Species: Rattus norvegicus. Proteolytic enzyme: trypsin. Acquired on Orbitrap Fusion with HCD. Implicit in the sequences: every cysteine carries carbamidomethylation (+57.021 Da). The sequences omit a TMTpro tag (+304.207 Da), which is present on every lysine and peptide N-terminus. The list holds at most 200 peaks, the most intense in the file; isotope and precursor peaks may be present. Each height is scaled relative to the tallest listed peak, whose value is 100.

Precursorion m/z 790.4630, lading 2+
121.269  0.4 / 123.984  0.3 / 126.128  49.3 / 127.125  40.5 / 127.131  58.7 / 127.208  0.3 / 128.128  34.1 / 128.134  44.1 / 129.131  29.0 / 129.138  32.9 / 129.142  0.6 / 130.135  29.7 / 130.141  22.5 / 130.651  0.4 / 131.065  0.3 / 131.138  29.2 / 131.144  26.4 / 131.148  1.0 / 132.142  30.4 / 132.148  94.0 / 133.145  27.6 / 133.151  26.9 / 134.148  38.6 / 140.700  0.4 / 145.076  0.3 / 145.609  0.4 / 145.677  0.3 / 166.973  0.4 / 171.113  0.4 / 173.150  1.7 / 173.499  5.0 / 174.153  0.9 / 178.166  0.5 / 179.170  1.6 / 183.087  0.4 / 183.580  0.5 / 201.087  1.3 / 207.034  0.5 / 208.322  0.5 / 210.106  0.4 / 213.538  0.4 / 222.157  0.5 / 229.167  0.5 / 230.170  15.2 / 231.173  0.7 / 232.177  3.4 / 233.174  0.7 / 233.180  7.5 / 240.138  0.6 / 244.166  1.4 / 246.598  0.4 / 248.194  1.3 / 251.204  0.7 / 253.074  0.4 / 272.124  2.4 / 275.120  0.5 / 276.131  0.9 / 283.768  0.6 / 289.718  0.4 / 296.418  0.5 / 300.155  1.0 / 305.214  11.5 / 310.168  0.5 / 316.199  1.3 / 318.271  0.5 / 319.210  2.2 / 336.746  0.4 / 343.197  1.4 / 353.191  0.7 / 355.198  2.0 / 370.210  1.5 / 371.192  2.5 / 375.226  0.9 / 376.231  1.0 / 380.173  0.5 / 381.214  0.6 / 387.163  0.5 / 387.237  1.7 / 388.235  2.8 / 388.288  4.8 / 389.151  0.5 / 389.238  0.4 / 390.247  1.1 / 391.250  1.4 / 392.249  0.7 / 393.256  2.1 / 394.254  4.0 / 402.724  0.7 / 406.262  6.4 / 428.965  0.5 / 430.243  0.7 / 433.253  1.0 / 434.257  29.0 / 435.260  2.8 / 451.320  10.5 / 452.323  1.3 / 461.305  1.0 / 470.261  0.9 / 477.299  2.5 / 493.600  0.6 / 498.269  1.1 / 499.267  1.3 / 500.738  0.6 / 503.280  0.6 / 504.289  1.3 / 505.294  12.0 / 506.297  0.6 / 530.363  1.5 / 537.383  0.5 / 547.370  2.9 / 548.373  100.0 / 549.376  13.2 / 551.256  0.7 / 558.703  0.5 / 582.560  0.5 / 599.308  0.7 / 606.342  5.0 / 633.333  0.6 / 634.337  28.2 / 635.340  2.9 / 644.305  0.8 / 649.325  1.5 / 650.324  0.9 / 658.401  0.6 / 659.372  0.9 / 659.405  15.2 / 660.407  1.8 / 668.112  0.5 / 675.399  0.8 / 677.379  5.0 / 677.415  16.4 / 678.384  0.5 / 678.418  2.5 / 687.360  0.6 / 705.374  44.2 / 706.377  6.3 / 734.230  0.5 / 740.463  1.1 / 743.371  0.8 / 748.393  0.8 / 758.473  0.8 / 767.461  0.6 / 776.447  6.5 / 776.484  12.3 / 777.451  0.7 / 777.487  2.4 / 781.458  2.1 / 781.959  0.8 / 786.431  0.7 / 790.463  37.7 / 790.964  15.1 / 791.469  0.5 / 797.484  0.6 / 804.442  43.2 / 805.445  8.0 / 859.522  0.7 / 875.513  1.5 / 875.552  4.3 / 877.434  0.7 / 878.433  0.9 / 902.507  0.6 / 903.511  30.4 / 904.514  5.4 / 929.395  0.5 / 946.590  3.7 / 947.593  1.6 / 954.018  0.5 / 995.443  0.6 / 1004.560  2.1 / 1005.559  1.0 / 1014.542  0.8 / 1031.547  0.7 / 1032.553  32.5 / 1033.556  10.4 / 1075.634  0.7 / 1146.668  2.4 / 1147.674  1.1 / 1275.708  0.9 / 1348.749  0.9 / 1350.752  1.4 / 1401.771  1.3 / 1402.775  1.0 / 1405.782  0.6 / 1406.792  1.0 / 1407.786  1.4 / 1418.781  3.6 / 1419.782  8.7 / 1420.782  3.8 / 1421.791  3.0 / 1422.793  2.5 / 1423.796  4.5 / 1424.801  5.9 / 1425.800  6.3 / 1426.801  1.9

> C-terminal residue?
Lysine (K)

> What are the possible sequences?
EAEAVVEPK
Certainty: 99%

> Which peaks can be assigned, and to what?
reporter ion at 126.128, reporter ion at 127.125, reporter ion at 127.131, reporter ion at 128.128, reporter ion at 128.134, reporter ion at 129.131, reporter ion at 129.138, reporter ion at 129.142, reporter ion at 130.135, reporter ion at 130.141, reporter ion at 131.138, reporter ion at 131.144, reporter ion at 131.148, reporter ion at 132.142, reporter ion at 132.148, reporter ion at 133.145, reporter ion at 133.151, reporter ion at 134.148, internal AV at 171.113, internal AE at 201.087, internal AEA at 272.124, internal EAV at 300.155, intact tag at 305.214, internal AEAV at 371.192, a(1) at 406.262, b(1) at 434.257, b(1) isotope at 435.260, y(1) at 451.320, y(1) isotope at 452.323, a(2) at 477.299, b(2) at 505.294, b(2) isotope at 506.297, y(2)-H2O at 530.363, y(2) at 548.373, y(2) isotope at 549.376, a(3) at 606.342, b(3) at 634.337, b(3) isotope at 635.340, y(3)-H2O at 659.405, y(3)-H2O isotope at 660.407, a(4) at 677.379, y(3) at 677.415, a(4) isotope at 678.384, y(3) isotope at 678.418, b(4)-H2O at 687.360, b(4) at 705.374, b(4) isotope at 706.377, y(4)-H2O at 758.473, a(5) at 776.447, y(4) at 776.484, a(5) isotope at 777.451, y(4) isotope at 777.487, prec-H2O^2 at 781.458, prec-H2O^2 isotope at 781.959, b(5)-H2O at 786.431, prec^2 at 790.463, prec^2 isotope at 790.964, prec^2 2nd isotope at 791.469, b(5) at 804.442, b(5) isotope at 805.445, a(6) at 875.513, y(5) at 875.552, b(6) at 903.511, b(6) isotope at 904.514, y(6) at 946.590, y(6) isotope at 947.593, a(7) at 1004.560, a(7) isotope at 1005.559, b(7)-H2O at 1014.542, b(7) at 1032.553, b(7) isotope at 1033.556, y(7) at 1075.634, y(8) at 1146.668, y(8) isotope at 1147.674

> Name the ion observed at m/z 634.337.
m/z: 634.337 | Ion: b(3) | Description: the first 3 residues (EAE), charge 1+